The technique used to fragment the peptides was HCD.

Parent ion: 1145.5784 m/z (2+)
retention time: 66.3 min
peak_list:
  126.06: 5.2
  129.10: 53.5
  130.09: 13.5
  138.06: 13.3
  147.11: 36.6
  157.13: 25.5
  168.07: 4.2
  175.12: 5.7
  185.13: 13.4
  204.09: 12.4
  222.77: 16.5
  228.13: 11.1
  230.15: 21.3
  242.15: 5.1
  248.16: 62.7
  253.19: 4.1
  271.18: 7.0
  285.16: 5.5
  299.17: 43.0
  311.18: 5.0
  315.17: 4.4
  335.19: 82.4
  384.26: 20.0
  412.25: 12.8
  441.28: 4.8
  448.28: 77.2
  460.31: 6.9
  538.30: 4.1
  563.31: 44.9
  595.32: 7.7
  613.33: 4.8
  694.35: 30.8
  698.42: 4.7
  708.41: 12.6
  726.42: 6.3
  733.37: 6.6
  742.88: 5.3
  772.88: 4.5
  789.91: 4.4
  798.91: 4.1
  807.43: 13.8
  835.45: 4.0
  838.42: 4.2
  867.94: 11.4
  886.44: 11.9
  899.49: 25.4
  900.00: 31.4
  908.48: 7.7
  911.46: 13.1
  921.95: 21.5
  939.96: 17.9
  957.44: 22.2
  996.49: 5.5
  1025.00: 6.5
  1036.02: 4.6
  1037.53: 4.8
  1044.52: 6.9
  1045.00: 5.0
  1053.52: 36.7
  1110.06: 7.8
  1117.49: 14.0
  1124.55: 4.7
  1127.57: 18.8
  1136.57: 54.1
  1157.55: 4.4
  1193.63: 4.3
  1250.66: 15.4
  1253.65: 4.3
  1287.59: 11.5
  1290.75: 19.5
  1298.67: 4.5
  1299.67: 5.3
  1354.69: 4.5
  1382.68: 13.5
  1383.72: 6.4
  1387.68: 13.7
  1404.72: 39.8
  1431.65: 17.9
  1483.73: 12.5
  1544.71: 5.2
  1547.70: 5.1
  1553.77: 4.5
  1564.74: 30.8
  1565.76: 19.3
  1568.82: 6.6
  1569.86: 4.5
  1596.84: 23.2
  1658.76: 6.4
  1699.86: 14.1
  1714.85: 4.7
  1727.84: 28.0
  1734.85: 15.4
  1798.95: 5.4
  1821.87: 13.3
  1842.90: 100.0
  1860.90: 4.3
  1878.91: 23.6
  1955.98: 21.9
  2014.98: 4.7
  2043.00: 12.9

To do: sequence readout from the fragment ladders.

Taking the precursor at m/z 1145.5784 with its charge of 2+, we get a neutral mass of 2289.142 Da.

y ladder from the C-terminus, baseline water + proton = 19.018:
y1 147.11: +128.09 = K
y2 248.16: +101.05 = T
y3 335.19: +87.03 = S
y4 448.28: +113.09 = L/I
y5 563.31: +115.03 = D
y6 694.35: +131.04 = M
y7 807.43: +113.08 = L/I
y8 908.48: +101.05 = T
y9 1037.53: +129.05 = E
y10 1193.63: +156.10 = R
y12 1404.72: +211.09 = possibly N + P
y13 1564.74: +160.02 = C(+57.02)
y15 1734.85: +170.11 = possibly A + V, or G + L/I
y16 1821.87: +87.02 = S
The gap from the last y ion to the whole peptide (MH+) is 468.28, which corresponds to an open gap

In the b series, reading runs from the N-terminus and begins at a proton (1.007):
b2 185.13: +184.12 = possibly A + L/I
b3 242.15: +57.02 = G
b4 299.17: +57.02 = G
b5 412.25: +113.08 = L/I
b? 613.33: +201.08 = possibly N + S
b? 726.42: +113.09 = L/I
b? 886.44: +160.02 = C(+57.02)
b? 1253.65: +367.21 = an open gap
b? 1382.68: +129.03 = E
b? 1483.73: +101.05 = T
b? 1727.84: +244.11 = possibly F + P, or L/I + M
b? 2043.00: +315.16 = an open gap
Last b ion to whole peptide (MH+, less water): 229.14 = possibly K + T

Between the cleavages of b 412.25 and y 1821.87, by the precursor mass: 57.04 = G
Between the cleavages of b 613.33 and y 1734.85, by the precursor mass: 57.02 = G

These steps get as far as <gap 184.12>GGLGSGLC[Carbamidomethyl]<gap 211.09>RETLMDLSTK, leaving the gaps open. L is written for L/I.

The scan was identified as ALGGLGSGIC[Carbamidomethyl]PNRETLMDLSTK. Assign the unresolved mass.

- AL: calculated 184.121, observed 184.12
- PN: calculated 211.096, observed 211.09
The whole peptide comes to 2289.146 Da, against 2289.142 measured.

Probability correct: 0.99
Annotated peaks:
1842.90,b18
335.19,y3
448.28,y4
248.16,y2
1136.57,prec-H2O 2+
129.10,y1-H2O
563.31,y5
299.17,b4
1404.72,y12
1053.52,y20 2+
147.11,y1
694.35,y6
1564.74,y13
1727.84,b17
157.13,a2
1878.91,y17
1596.84,b16
1955.98,b19
921.95,b18 2+
230.15,y2-H2O
384.26,a5
939.96,y17 2+
1734.85,y15
1699.86,a17
807.43,y7
1387.68,y12-NH3
130.09,y1-NH3
1382.68,b14
185.13,b2
1821.87,y16
911.46,y16 2+
2043.00,b20
412.25,b5
708.41,b9-H2O
1483.73,b15
886.44,b10
867.94,y15 2+
228.13,LGG internal
1110.06,y21 2+
908.48,y8
595.32,b8-H2O
271.18,a4
1044.52,y20-H2O 2+
1568.82,a16
733.37,b15-H2O 2+
1025.00,y19 2+
726.42,b9
285.16,GGLG internal
996.49,y18 2+
242.15,b3
1547.70,y13-NH3
1045.00,y20-NH3 2+
613.33,b8
1037.53,y9
698.42,a9
1354.69,a14
315.17,GLGS internal
789.91,b16-H2O 2+
1253.65,b13
1860.90,y17-H2O
1193.63,y10
798.91,b16 2+
538.30,b7-H2O